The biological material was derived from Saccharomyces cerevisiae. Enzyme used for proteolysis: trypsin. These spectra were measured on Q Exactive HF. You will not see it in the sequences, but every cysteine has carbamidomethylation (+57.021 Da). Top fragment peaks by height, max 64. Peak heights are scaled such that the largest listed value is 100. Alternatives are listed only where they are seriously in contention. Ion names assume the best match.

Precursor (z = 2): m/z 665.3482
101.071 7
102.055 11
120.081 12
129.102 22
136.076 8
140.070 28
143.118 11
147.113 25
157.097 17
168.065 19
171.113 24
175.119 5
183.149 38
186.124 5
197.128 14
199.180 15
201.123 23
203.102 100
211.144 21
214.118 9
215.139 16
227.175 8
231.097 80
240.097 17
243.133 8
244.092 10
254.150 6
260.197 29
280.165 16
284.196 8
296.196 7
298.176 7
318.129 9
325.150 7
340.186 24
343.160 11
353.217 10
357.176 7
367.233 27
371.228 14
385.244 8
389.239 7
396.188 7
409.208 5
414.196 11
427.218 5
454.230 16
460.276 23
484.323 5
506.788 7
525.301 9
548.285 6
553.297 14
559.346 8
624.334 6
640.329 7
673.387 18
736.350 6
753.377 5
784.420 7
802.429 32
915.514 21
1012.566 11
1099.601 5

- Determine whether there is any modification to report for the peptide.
  No, nothing to report.

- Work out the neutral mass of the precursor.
  1328.682 Da, calculated as (m/z − 1.00728) × 2.

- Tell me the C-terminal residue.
  K = lysine.

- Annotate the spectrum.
  Imm-E at 102.055; y1-H2O at 129.102; internal VA-CO at 143.118; y1 at 147.113; internal VA at 171.113; internal PL-CO at 183.149; internal NV-CO at 186.124; a2 at 203.102; internal PL at 211.144; internal NV at 214.118; internal LE-CO at 215.139; b2 at 231.097; internal LE at 243.133; internal EN at 244.092; y2 at 260.197; internal SPL-H2O at 280.165; internal SPL at 298.176; b3 at 318.129; internal ENV-H2O at 325.150; internal PLE at 340.186; internal ENV at 343.160; internal LEN at 357.176; y3-H2O at 371.228; y3 at 389.239; internal ENVA at 414.196; internal ESPL at 427.218; internal PLEN at 454.230; y4 at 460.276; y9 2+ at 506.788; internal PLENV at 553.297; y5 at 559.346; internal PLENVA at 624.334; y6 at 673.387; y7-H2O at 784.420; y7 at 802.429; y8 at 915.514; y9 at 1012.566; y10 at 1099.601

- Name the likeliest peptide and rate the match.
    TESPLENVAELK: confident

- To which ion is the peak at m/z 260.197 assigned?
  The ion y2 gives the peak at m/z 260.197; it corresponds to the last 2 residues (LK), charge 1+.

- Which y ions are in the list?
  y1, y2, y3, y4, y5, y6, y7, y8, y9 and y10.

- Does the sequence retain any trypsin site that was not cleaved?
  Missed cleavages: none.